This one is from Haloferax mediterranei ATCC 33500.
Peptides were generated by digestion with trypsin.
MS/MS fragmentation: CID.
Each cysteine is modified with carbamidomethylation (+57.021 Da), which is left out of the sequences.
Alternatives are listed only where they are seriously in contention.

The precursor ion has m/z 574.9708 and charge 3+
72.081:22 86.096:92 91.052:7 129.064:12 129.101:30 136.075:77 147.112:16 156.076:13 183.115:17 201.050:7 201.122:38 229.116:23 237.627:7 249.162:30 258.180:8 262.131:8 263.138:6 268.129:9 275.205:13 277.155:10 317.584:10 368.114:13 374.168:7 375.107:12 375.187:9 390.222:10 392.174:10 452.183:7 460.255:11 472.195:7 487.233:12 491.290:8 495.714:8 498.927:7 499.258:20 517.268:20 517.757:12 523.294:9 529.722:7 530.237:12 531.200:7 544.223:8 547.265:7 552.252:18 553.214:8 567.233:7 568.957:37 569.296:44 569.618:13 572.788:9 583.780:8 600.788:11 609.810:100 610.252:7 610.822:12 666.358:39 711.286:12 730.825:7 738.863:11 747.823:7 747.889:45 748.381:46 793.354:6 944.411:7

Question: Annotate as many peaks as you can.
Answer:
147.112: y1
275.205: y2
491.290: y4
517.268: y8++
609.810: y10++
666.358: y11++
747.889: y12++
498.927: y12+++
229.116: b2
392.174: b3
129.101: y1-H2O
258.180: y2-NH3
237.627: y4-NH3++
572.788: y9-NH3++
738.863: y12-H2O++
374.168: b3-H2O
201.122: a2
568.957: prec-H2O+++
569.296: prec-NH3+++
263.138: internal VY
277.155: internal YI
72.081: imm V
86.096: imm L/I
136.075: imm Y

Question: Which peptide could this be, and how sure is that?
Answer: EVYIGQHELYTDKK - highly likely